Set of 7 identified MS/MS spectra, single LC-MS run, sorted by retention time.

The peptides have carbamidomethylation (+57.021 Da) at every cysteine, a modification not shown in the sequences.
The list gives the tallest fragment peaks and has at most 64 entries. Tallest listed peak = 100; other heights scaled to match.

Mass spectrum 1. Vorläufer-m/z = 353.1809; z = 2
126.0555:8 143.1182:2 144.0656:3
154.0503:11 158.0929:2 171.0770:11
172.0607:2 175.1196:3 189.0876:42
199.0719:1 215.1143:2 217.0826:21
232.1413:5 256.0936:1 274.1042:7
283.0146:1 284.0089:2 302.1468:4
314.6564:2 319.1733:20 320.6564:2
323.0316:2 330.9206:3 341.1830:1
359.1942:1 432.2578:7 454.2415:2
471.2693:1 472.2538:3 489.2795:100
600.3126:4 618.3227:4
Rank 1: SEGLSGR (99%)
Interpreted peaks:
175.1196,y1
232.1413,y2
319.1733,y3
432.2578,y4
489.2795,y5
618.3227,y6
217.0826,b2
274.1042,b3
158.0929,y1-17
215.1143,y2-17
302.1468,y3-17
471.2693,y5-18
472.2538,y5-17
600.3126,y6-18
199.0719,b2-18
256.0936,b3-18
189.0876,a2

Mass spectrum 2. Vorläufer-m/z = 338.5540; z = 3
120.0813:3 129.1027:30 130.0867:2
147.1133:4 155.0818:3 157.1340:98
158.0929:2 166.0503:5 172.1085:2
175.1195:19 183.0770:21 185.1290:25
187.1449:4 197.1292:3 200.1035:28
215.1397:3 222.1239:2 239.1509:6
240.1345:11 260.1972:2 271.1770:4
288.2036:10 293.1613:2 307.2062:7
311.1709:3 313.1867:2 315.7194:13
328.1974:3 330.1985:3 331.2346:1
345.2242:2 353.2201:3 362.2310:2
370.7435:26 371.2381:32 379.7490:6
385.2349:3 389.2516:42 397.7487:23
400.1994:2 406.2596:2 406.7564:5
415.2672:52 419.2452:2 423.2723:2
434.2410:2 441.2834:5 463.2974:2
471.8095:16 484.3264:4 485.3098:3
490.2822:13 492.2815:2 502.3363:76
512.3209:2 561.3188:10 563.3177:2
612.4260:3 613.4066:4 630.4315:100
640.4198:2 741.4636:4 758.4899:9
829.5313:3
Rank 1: ALAQKLTIR (99%)
Interpreted peaks:
175.1195,y1
288.2036,y2
389.2516,y3
502.3363,y4
630.4315,y5
315.7194,y5^2
758.4899,y6
379.7490,y6^2
829.5313,y7
415.2672,y7^2
471.8095,y8^2
185.1290,b2
512.3209,b5
158.0929,y1-17
271.1770,y2-17
371.2381,y3-18
484.3264,y4-18
485.3098,y4-17
612.4260,y5-18
613.4066,y5-17
307.2062,y5-17^2
741.4636,y6-17
370.7435,y6-18^2
406.2596,y7-18^2
406.7564,y7-17^2
463.2974,y8-17^2
157.1340,a2
172.1085,AQ-28 internal
187.1449,LT-28 internal
197.1292,LT-18 internal
200.1035,AQ internal
215.1397,LT internal
313.1867,LAQ internal
328.1974,AQK internal
441.2834,LAQK internal

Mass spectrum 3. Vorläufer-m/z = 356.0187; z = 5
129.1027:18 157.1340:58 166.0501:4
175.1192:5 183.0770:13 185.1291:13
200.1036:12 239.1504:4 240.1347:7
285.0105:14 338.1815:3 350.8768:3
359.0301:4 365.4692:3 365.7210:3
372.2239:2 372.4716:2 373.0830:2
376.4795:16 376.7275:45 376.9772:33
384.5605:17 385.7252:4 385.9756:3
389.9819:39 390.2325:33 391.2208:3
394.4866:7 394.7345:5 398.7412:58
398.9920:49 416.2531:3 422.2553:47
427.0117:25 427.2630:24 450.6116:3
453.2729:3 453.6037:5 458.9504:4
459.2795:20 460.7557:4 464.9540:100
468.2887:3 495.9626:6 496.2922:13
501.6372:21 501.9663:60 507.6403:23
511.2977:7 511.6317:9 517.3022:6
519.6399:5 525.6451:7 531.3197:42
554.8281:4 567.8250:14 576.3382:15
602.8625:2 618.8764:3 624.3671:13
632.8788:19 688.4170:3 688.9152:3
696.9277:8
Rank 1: ALAQKLTIRLSSRYR (99%)
Interpreted peaks:
175.1192,y1
338.1815,y2
391.2208,y6^2
350.8768,y8^3
576.3382,y9^2
384.5605,y9^3
632.8788,y10^2
422.2553,y10^3
696.9277,y11^2
464.9540,y11^3
507.6403,y12^3
531.3197,y13^3
185.1291,b2
460.7557,y7-17^2
517.3022,y8-17^2
567.8250,y9-17^2
624.3671,y10-17^2
688.4170,y11-17^2
157.1340,a2
688.9152,y11-17^2 isotope

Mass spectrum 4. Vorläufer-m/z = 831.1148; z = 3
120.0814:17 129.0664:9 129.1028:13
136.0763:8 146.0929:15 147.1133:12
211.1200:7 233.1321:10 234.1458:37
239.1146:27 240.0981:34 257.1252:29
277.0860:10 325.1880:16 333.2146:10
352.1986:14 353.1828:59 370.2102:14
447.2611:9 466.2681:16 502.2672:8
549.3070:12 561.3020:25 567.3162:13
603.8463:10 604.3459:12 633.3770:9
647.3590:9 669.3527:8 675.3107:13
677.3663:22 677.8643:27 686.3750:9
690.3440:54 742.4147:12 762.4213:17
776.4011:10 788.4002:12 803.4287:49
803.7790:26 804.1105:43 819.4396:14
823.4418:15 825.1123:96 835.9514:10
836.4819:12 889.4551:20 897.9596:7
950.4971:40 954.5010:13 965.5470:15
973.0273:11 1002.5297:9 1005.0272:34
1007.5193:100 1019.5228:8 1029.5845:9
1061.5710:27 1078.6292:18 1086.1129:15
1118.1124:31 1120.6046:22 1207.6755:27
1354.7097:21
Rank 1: QQLLTLRELEM[Oxidation]IGFIENNVSK (99%)
Interpreted peaks:
147.1133,y1
234.1458,y2
333.2146,y3
447.2611,y4
561.3020,y5
690.3440,y6
803.4287,y7
950.4971,y8
1007.5193,y9
1120.6046,y10
897.9596,y15^2
954.5010,y16^2
1005.0272,y17^2
1061.5710,y18^2
1118.1124,y19^2
257.1252,b2
370.2102,b3
686.3750,b11^2
129.1028,y1-18
889.4551,y15-17^2
973.0273,y17-64^2
1086.1129,y19-64^2
239.1146,b2-18
240.0981,b2-17
352.1986,b3-18
353.1828,b3-17
466.2681,b4-17
567.3162,b5-17
965.5470,b8-17
1078.6292,b9-17
1207.6755,b10-17
603.8463,b10-18^2
604.3459,b10-17^2
1354.7097,b11-17
677.3663,b11-18^2
677.8643,b11-17^2
762.4213,b13-18^2
835.9514,b14-18^2
825.1123,precursor-18^3
277.0860,EM[Oxidation] internal
120.0814,F immonium

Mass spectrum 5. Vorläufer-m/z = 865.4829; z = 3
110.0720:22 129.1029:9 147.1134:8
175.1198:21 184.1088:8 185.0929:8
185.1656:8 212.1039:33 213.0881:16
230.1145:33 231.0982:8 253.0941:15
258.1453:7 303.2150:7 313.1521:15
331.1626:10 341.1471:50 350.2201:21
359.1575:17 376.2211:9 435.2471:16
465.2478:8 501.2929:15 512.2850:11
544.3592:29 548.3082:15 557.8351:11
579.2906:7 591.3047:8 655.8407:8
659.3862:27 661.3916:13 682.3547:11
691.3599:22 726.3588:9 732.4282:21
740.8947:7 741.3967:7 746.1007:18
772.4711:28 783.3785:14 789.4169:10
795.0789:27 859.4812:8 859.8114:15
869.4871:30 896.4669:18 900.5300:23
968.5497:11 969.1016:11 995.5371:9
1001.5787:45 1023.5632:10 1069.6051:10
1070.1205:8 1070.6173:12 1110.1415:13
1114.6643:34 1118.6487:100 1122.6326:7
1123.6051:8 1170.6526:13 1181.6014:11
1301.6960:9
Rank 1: AGTEPSDAIRVVNAVLTQIDQIKR (99%)
Interpreted peaks:
175.1198,y1
303.2150,y2
544.3592,y4
659.3862,y5
772.4711,y6
900.5300,y7
1001.5787,y8
501.2929,y8^2
1114.6643,y9
557.8351,y9^2
1070.1205,y19^2
1118.6487,y20^2
230.1145,b3
359.1575,b4
655.8407,b13^2
691.3599,b14^2
740.8947,b15^2
1110.1415,y20-17^2
212.1039,b3-18
341.1471,b4-18
682.3547,b14-18^2
331.1626,a4
859.4812,precursor-18^3
859.8114,precursor-17^3
185.0929,PS internal
213.0881,TE-18 internal
231.0982,TE internal
741.3967,b15^2 isotope
1070.6173,y19^2 isotope

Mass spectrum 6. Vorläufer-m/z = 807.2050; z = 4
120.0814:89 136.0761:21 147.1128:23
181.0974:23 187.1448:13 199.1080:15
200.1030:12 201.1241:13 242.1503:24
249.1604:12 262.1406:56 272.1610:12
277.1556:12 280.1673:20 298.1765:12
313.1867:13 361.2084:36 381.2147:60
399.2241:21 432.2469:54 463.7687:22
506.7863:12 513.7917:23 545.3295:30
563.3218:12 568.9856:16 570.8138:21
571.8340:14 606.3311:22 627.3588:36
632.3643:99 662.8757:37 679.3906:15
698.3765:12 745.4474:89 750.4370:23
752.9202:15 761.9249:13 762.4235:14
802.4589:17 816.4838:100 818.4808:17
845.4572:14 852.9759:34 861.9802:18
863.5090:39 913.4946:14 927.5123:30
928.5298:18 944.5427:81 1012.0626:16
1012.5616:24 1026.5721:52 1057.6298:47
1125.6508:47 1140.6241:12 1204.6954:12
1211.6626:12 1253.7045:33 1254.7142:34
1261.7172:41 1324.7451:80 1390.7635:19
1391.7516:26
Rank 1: LPFLAHALYVQAPTVTIEGFLQALSLAVDK (99%)
Interpreted peaks:
147.1128,y1
262.1406,y2
361.2084,y3
432.2469,y4
545.3295,y5
632.3643,y6
745.4474,y7
816.4838,y8
944.5427,y9
1057.6298,y10
1204.6954,y11
1261.7172,y12
1390.7635,y13
679.3906,b6
750.4370,b7
863.5090,b8
1026.5721,b9
513.7917,b9^2
1125.6508,b10
563.3218,b10^2
1253.7045,b11
627.3588,b11^2
1324.7451,b12
662.8757,b12^2
761.9249,b14^2
861.9802,b16^2
927.5123,y9-17
463.7687,y9-18^2
752.9202,b14-18^2
802.4589,b15-18^2
852.9759,b16-18^2
181.0974,PT-18 internal
199.1080,PT internal
200.1030,QA internal
201.1241,TV internal
242.1503,LQ internal
249.1604,LY-28 internal
272.1610,ALS internal
277.1556,LY internal
280.1673,PTV-18 internal
298.1765,PTV internal
313.1867,LQA internal
399.2241,PTVT internal
120.0814,F immonium
136.0761,Y immonium
762.4235,b14^2 isotope
1254.7142,b11 isotope

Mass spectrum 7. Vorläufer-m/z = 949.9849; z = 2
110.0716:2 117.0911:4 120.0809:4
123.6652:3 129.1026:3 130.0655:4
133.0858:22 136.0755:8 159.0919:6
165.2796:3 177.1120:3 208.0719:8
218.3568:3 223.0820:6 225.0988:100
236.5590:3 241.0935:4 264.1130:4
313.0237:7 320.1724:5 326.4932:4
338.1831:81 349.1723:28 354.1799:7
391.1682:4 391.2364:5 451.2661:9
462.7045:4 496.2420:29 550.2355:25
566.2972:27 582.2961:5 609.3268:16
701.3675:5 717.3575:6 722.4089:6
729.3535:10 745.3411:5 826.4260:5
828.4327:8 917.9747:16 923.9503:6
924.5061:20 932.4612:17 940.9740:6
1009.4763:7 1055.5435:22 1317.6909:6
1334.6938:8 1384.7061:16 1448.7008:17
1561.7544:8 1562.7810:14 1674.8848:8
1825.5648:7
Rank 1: SHLLDYVM[Oxidation]TTLLFSDK (99%)
Interpreted peaks:
349.1723,y3
496.2420,y4
609.3268,y5
722.4089,y6
924.5061,y8
1448.7008,y12
1674.8848,y14
225.0988,b2
338.1831,b3
451.2661,b4
566.2972,b5
729.3535,b6
828.4327,b7
129.1026,y1-18
1384.7061,y12-64
320.1724,b3-18
701.3675,a6
940.9740,precursor-18^2
110.0716,H immonium
120.0809,F immonium
136.0755,Y immonium

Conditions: The sample is from Homo sapiens. The protease here was trypsin. How were the ions fragmented? By HCD.